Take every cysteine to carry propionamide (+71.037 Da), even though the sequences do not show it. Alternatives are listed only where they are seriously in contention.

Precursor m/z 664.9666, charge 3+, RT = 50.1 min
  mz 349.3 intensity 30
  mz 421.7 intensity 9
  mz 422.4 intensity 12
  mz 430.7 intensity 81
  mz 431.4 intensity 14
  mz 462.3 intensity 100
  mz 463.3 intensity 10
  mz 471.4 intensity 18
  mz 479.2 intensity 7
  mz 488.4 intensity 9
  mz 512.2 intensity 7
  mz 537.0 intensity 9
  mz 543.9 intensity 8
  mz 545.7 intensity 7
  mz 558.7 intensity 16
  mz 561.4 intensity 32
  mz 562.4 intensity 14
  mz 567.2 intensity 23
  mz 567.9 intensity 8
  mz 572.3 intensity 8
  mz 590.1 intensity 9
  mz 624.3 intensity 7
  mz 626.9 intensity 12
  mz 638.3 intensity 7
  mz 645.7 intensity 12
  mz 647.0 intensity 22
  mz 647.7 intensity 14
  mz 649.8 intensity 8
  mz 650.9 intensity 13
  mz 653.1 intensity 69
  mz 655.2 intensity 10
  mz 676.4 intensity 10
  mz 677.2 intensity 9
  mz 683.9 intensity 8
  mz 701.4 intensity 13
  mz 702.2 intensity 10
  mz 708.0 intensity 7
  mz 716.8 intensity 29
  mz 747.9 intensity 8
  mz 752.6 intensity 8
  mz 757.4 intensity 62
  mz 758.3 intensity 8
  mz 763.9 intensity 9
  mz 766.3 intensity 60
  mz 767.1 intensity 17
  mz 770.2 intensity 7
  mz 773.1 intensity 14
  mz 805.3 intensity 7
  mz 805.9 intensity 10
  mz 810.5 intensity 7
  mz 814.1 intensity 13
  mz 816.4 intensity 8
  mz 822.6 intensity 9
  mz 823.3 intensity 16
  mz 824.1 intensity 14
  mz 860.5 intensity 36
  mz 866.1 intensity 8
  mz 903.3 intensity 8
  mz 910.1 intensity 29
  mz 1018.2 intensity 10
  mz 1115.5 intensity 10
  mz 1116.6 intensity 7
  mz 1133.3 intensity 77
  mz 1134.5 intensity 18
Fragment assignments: 349.3 -> y2; 462.3 -> y3; 561.4 -> y4; 676.4 -> y5; 860.5 -> y7; 430.7 -> y7++; 488.4 -> y8++; 545.7 -> y9++; 647.0 -> y11++; 471.4 -> b4; 572.3 -> b5; 701.4 -> b6; 816.4 -> b7; 903.3 -> b8; 1133.3 -> b10; 567.2 -> b10++; 716.8 -> b13++; 766.3 -> b14++; 823.3 -> b15++; 910.1 -> b16++; 1115.5 -> b10-H2O; 708.0 -> b13-H2O++; 757.4 -> b14-H2O++; 814.1 -> b15-H2O++; 463.3 -> y3 isotope; 562.4 -> y4 isotope; 1116.6 -> b10-H2O isotope; 1134.5 -> b10 isotope
Best match: KDNLTEDSDDPSDVLCR [99%]
Bond coverage: 12 of 16 | Protein match: Uncharacterized protein (CPZ25_005900, A0A2A5T8K4) | Taxon: Eubacterium maltosivorans | Neutral mass: 1991.878 Da | Order not shown by the fragments: K1-L4, P11-S12

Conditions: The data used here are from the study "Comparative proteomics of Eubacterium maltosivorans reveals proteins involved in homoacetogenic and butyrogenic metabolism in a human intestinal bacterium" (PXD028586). Species: Eubacterium maltosivorans. Experimental condition: material: cells; time: late exponential phase. The proteins were cleaved with trypsin. Acquisition: CID on LTQ Orbitrap. Expect fragment mass errors of up to 0.5 m/z.